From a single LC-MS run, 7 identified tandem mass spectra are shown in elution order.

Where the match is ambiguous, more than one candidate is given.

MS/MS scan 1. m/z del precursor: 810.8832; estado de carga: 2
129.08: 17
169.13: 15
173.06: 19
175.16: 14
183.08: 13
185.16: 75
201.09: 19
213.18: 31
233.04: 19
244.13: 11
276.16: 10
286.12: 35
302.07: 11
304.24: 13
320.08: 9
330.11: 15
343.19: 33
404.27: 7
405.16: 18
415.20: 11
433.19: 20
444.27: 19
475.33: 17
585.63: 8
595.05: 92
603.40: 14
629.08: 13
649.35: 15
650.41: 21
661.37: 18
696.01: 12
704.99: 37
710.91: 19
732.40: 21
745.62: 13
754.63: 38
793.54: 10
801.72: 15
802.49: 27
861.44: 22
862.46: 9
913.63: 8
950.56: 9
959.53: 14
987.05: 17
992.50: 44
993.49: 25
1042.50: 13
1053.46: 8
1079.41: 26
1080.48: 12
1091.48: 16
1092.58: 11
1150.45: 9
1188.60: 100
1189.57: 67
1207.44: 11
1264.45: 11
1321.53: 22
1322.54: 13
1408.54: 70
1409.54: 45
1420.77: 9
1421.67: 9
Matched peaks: 404.27 -> y3; 475.33 -> y4; 603.40 -> y5; 732.40 -> y6; 861.44 -> y7; 992.50 -> y8; 1091.48 -> y9; 1188.60 -> y10; 595.05 -> y10^2; 1420.77 -> y12; 710.91 -> y12^2; 754.63 -> y13^2; 201.09 -> b2; 304.24 -> b3; 433.19 -> b4; 129.08 -> y1-H2O; 183.08 -> b2-H2O; 286.12 -> b3-H2O; 415.20 -> b4-H2O; 173.06 -> a2; 405.16 -> a4; 276.16 -> y2 or a3; 801.72 -> p-H2O^2; 862.46 -> y7 isotope; 993.49 -> y8 isotope; 1092.58 -> y9 isotope; 1189.57 -> y10 isotope; 1421.67 -> y12 isotope
Call: LSCEPVMEEKAQEK
Estimated probability: 90%

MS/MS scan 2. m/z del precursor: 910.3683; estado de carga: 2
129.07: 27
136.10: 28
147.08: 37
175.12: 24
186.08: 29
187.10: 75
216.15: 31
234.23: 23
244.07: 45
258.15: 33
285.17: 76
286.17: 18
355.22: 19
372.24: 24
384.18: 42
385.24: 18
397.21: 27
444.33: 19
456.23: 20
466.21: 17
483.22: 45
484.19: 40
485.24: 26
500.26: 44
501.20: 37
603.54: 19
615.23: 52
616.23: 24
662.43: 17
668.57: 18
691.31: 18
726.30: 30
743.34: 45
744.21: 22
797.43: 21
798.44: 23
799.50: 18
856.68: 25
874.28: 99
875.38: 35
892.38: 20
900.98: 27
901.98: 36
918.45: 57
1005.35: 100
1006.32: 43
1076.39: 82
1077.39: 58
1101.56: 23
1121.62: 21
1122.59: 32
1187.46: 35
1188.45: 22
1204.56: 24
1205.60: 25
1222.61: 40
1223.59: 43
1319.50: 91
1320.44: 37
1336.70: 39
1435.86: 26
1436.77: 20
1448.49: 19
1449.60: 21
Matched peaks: 147.08 -> y1; 234.23 -> y2; 397.21 -> y3; 500.26 -> y4; 615.23 -> y5; 743.34 -> y6; 874.28 -> y7; 1005.35 -> y8; 1076.39 -> y9; 1204.56 -> y10; 1319.50 -> y11; 1448.49 -> y12; 258.15 -> b3; 372.24 -> b4; 616.23 -> b6; 1205.60 -> b11; 129.07 -> y1-H2O; 355.22 -> b4-NH3; 483.22 -> b5-H2O; 726.30 -> b7-H2O; 1187.46 -> b11-H2O or y10-NH3; 136.10 -> Y immonium; 875.38 -> y7 isotope; 1006.32 -> y8 isotope; 1449.60 -> y12 isotope
Call: SGLNEDQAMMQDCYSK
Estimated probability: 90%

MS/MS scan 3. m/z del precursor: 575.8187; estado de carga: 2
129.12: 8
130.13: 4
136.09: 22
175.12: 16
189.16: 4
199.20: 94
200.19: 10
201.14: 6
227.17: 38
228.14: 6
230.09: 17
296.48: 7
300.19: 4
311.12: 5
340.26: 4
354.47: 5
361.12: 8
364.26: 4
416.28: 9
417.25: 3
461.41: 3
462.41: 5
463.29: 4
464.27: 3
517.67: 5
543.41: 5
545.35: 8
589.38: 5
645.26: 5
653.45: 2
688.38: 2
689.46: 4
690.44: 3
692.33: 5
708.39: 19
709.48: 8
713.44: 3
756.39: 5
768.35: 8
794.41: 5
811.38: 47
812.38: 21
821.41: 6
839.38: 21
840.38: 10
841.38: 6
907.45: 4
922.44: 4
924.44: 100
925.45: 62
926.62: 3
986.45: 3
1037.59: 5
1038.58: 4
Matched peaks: 175.12 -> y1; 416.28 -> y3; 545.35 -> y4; 708.39 -> y5; 811.38 -> y6; 924.44 -> y7; 1037.59 -> y8; 227.17 -> b2; 340.26 -> b3; 794.41 -> y6-NH3; 907.45 -> y7-NH3; 199.20 -> a2; 136.09 -> Y immonium; 417.25 -> y3 isotope; 709.48 -> y5 isotope; 812.38 -> y6 isotope; 925.45 -> y7 isotope; 1038.58 -> y8 isotope
Call: LILCYEIQR
Estimated probability: 90%

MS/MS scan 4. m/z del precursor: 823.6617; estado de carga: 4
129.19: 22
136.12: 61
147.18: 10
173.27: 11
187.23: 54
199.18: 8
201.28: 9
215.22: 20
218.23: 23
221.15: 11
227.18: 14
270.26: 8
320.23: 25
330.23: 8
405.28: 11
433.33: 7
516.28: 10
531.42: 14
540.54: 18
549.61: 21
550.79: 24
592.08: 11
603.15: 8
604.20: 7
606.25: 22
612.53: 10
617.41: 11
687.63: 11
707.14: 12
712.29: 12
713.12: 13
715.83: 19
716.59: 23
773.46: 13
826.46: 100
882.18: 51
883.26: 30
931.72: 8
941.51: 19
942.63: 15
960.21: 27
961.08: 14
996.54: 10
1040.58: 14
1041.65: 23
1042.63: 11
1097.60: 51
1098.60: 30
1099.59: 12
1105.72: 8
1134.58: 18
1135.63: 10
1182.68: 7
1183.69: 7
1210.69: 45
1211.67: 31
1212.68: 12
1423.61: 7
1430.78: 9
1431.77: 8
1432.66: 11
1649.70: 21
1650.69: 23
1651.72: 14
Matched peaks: 147.18 -> y1; 218.23 -> y2; 531.42 -> y5; 1134.58 -> y10; 1423.61 -> y13; 1649.70 -> y15; 550.79 -> y15^3; 882.18 -> y16^2; 931.72 -> y17^2; 960.21 -> y18^2; 1041.65 -> y19^2; 215.22 -> b2; 826.46 -> b8; 941.51 -> b9; 1040.58 -> b10; 1097.60 -> b11; 549.61 -> b11^2; 1210.69 -> b12; 687.63 -> b13^2; 1430.78 -> b14; 715.83 -> b14^2; 129.19 -> y1-H2O; 330.23 -> y3-NH3; 187.23 -> a2; 1182.68 -> a12; 136.12 -> Y immonium; 1098.60 -> b11 isotope; 1135.63 -> y10 isotope; 1431.77 -> b14 isotope; 1650.69 -> y15 isotope
Call: TLSALRSPDVGLYGVIPECGETYHSDLAEAK
Estimated probability: 90%

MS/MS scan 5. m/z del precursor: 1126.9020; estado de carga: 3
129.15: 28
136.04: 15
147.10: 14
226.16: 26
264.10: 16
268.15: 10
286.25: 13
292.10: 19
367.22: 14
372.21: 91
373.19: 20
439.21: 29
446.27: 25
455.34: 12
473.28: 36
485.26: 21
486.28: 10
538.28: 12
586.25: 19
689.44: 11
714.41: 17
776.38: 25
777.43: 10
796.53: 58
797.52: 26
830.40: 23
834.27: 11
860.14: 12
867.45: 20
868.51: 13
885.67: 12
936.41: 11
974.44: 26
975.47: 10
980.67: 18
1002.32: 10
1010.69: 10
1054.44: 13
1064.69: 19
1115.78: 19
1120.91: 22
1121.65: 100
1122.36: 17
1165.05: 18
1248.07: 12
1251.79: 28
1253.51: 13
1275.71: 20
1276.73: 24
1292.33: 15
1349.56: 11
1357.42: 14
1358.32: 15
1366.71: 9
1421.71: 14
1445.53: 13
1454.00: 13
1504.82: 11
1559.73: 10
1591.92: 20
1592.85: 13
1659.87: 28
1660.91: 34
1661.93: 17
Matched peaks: 147.10 -> y1; 372.21 -> y3; 473.28 -> y4; 586.25 -> y5; 796.53 -> y7; 867.45 -> y8; 980.67 -> y9; 1251.79 -> y12; 1366.71 -> y13; 1591.92 -> y15; 1357.42 -> y24^2; 1421.71 -> y25^2; 292.10 -> b2; 439.21 -> b3; 538.28 -> b4; 1659.87 -> b13; 830.40 -> b13^2; 1064.69 -> b17^2; 1292.33 -> b22^2; 1454.00 -> b25^2; 129.15 -> y1-H2O; 455.34 -> y4-H2O; 885.67 -> b14-H2O^2; 264.10 -> a2; 1248.07 -> b21-NH3^2 or b21-H2O^2; 1120.91 -> p-H2O^3; 136.04 -> Y immonium; 373.19 -> y3 isotope; 797.52 -> y7 isotope; 868.51 -> y8 isotope; 1592.85 -> y15 isotope; 1660.91 -> b13 isotope
Call: QYFVQWCADRNFTKPQDGDVIAPLITPQK
Estimated probability: 90%

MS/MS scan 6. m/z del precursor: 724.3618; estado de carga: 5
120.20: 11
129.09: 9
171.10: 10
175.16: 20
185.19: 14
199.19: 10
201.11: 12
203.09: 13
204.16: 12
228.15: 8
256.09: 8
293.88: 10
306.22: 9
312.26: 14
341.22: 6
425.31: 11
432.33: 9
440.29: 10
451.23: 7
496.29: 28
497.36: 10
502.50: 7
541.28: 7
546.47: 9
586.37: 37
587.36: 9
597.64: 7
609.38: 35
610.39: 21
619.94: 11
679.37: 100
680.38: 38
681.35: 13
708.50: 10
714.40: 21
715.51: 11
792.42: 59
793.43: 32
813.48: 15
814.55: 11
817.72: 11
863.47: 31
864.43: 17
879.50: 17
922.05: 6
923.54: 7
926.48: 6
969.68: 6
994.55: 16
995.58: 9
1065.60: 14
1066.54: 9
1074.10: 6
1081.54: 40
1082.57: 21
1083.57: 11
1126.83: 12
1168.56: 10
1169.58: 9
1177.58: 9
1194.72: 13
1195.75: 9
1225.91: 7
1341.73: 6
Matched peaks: 175.16 -> y1; 312.26 -> y2; 425.31 -> y3; 496.29 -> y4; 609.38 -> y5; 708.50 -> y6; 879.50 -> y8; 440.29 -> y8^2; 994.55 -> y9; 1081.54 -> y10; 541.28 -> y10^2; 1194.72 -> y11; 1341.73 -> y12; 1126.83 -> y21^2; 1225.91 -> y23^2; 817.72 -> y23^3; 451.23 -> b3; 679.37 -> b5; 792.42 -> b6; 863.47 -> b7; 432.33 -> b7^2; 1065.60 -> b9; 1168.56 -> b10; 1074.10 -> y20-H2O^2; 129.09 -> a1; 1177.58 -> y22^2 or y11-NH3; 120.20 -> F immonium; 497.36 -> y4 isotope; 680.38 -> b5 isotope; 793.43 -> b6 isotope; 864.43 -> b7 isotope; 1066.54 -> b9 isotope; 1082.57 -> y10 isotope; 1169.58 -> b10 isotope; 1195.75 -> y11 isotope
Call: RFFLDIASDCPTSDAVNHSLSFISDGNVLALHR
Estimated probability: 90%

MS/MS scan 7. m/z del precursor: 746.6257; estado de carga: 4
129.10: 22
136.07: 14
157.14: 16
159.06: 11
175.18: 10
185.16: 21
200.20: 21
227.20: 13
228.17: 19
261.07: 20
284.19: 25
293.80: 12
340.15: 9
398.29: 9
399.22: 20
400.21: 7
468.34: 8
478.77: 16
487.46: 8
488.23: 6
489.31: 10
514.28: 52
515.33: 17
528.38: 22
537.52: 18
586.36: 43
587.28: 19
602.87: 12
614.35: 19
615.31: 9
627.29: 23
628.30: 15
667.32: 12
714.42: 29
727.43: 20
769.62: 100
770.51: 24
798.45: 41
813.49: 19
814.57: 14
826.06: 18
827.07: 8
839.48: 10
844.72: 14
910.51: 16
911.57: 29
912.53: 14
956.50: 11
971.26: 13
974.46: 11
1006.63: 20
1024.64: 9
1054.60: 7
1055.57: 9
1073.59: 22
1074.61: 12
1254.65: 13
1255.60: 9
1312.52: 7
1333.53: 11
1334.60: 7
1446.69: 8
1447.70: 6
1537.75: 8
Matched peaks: 284.19 -> y2; 398.29 -> y3; 614.35 -> y5; 727.43 -> y6; 798.45 -> y7; 911.57 -> y8; 1024.64 -> y9; 1254.65 -> y11; 1537.75 -> y13; 769.62 -> y13^2; 826.06 -> y14^2; 839.48 -> y23^3; 185.16 -> b2; 468.34 -> b5; 974.46 -> b11; 1073.59 -> b12; 537.52 -> b12^2; 602.87 -> b13^2; 1333.53 -> b14; 667.32 -> b14^2; 1446.69 -> b15; 129.10 -> y1-H2O; 1006.63 -> y9-H2O; 1055.57 -> b12-H2O; 157.14 -> a2; 159.06 -> W immonium; 615.31 -> y5 isotope; 912.53 -> y8 isotope; 1074.61 -> b12 isotope; 1255.60 -> y11 isotope; 1334.60 -> b14 isotope; 1447.70 -> b15 isotope
Call: SPSPVHGAGPSVMEIPWDDLIALCINHK
Estimated probability: 90%

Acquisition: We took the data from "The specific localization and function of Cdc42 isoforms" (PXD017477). The sample material stems from Homo sapiens. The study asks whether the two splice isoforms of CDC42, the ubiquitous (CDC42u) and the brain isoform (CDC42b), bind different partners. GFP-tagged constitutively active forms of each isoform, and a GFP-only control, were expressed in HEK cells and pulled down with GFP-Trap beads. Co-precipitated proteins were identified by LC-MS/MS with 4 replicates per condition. Sample details: strain: HEK; material: cell lysate; extract: GFP-Trap immunoprecipitation, on-bead trypsin/LysC digest; time: 2 days after transfection. Digestion protease: trypsin. Acquisition details: instrument Orbitrap Fusion, fragmentation HCD. Low-resolution MS/MS; allow 0.5 m/z on fragment masses.